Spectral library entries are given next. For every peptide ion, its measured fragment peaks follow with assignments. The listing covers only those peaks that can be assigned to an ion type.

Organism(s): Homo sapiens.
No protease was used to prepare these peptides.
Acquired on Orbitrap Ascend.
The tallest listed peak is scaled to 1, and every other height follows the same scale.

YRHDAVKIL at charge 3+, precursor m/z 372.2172
• 572.257 — 1.000 "b4"
• 742.364 — 0.917 "b6"
• 643.295 — 0.897 "b5"
• 136.076 — 0.872 "imm(Y)"
• 983.542 — 0.370 "b8"
• 714.370 — 0.352 "a6"
• 429.235 — 0.342 "a3"
• 965.530 — 0.310 "b8-H2O"
• 303.146 — 0.251 "b2-NH3"
• 132.102 — 0.224 "y1"
• 110.071 — 0.204 "imm(H)"
• 955.547 — 0.193 "a8"
• 320.172 — 0.161 "b2"
• 870.460 — 0.140 "b7"
• 229.119 — 0.128 "b3++"
• 457.230 — 0.122 "b3"
• 412.291 — 0.062 "internal AVKI"
Confidence: 99%

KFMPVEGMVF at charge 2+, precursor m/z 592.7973
• 920.437 — 1.000 "b8"
• 789.397 — 0.551 "b7"
• 1019.507 — 0.516 "b9"
• 120.081 — 0.407 "imm(F)"
• 166.086 — 0.374 "y1"
• 514.233 — 0.147 "internal PVEGM"
• 265.154 — 0.134 "y2"
• 407.211 — 0.106 "b3"
• 613.302 — 0.089 "internal PVEGMV"
• 778.380 — 0.076 "y7"
• 991.509 — 0.074 "a9"
• 326.171 — 0.064 "internal PVE"
• 732.373 — 0.061 "b6"
• 389.204 — 0.058 "b3-H2O"
• 892.442 — 0.054 "a8"
• 603.335 — 0.051 "b5"
• 383.193 — 0.048 "internal PVEG"
• 902.430 — 0.048 "b8-H2O"
• 169.134 — 0.033 "internal PV-CO"
• 395.202 — 0.031 "b7++"
• 417.180 — 0.030 "internal VEGM"
• 318.113 — 0.027 "internal EGM"
• 771.387 — 0.026 "b7-H2O"
• 197.129 — 0.021 "internal PV"
• 457.214 — 0.021 "internal MPVE"
• 288.136 — 0.018 "internal GMV"
• 379.217 — 0.018 "a3"
• 504.264 — 0.018 "b4"
• 1001.492 — 0.018 "b9-H2O"
• 366.691 — 0.018 "b6++"
Confidence: 99%

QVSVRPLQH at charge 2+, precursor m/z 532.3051
• 1063.600 — 1.000 "precursor"
• 836.474 — 0.978 "y7"
• 908.532 — 0.636 "b8"
• 891.506 — 0.600 "b8-NH3"
• 156.077 — 0.515 "y1"
• 200.140 — 0.224 "a2"
• 890.520 — 0.221 "b8-H2O"
• 110.071 — 0.203 "imm(H)"
• 763.445 — 0.120 "b7-NH3"
• 935.540 — 0.109 "y8"
• 780.475 — 0.103 "b7"
• 650.373 — 0.094 "y5"
• 494.272 — 0.084 "y4"
• 553.306 — 0.069 "b5-NH3"
• 880.538 — 0.067 "a8"
• 749.440 — 0.062 "y6"
• 267.109 — 0.061 "y2-NH3"
• 228.135 — 0.060 "b2"
• 210.124 — 0.056 "b2-H2O"
• 819.450 — 0.047 "y7-NH3"
• 418.741 — 0.047 "y7++"
• 570.336 — 0.040 "b5"
• 468.276 — 0.039 "y8++"
• 266.125 — 0.032 "y2-H2O"
• 552.322 — 0.025 "b5-H2O"
Confidence: 99%

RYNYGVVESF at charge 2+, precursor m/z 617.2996
• 753.368 — 1.000 "b6"
• 852.437 — 0.995 "b7"
• 981.480 — 0.950 "b8"
• 120.081 — 0.590 "imm(F)"
• 166.086 — 0.485 "y1"
• 253.118 — 0.381 "y2"
• 136.076 — 0.357 "imm(Y)"
• 1068.517 — 0.291 "b9"
• 824.441 — 0.286 "a7"
• 725.370 — 0.249 "a6"
• 953.483 — 0.163 "a8"
• 654.301 — 0.156 "b5"
• 316.151 — 0.066 "internal VES"
Confidence: 99%

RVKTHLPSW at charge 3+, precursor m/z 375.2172
• 707.467 — 1.000 "a6"
• 735.464 — 0.996 "b6"
• 159.092 — 0.583 "imm(W)"
• 622.378 — 0.433 "b5"
• 891.552 — 0.400 "a8"
• 804.523 — 0.274 "a7"
• 594.384 — 0.243 "a5"
• 919.545 — 0.220 "b8"
• 120.081 — 0.174 "b2-NH3++"
• 110.069 — 0.165 "imm(H)"
• 205.097 — 0.165 "y1"
• 901.537 — 0.164 "b8-H2O"
• 832.517 — 0.090 "b7"
• 292.129 — 0.085 "y2"
• 717.452 — 0.081 "b6-H2O"
• 187.087 — 0.042 "y1-H2O"
• 302.688 — 0.035 "b5-H2O++"
• 384.272 — 0.029 "b3"
• 484.253 — 0.027 "y4-H2O"
Confidence: 99%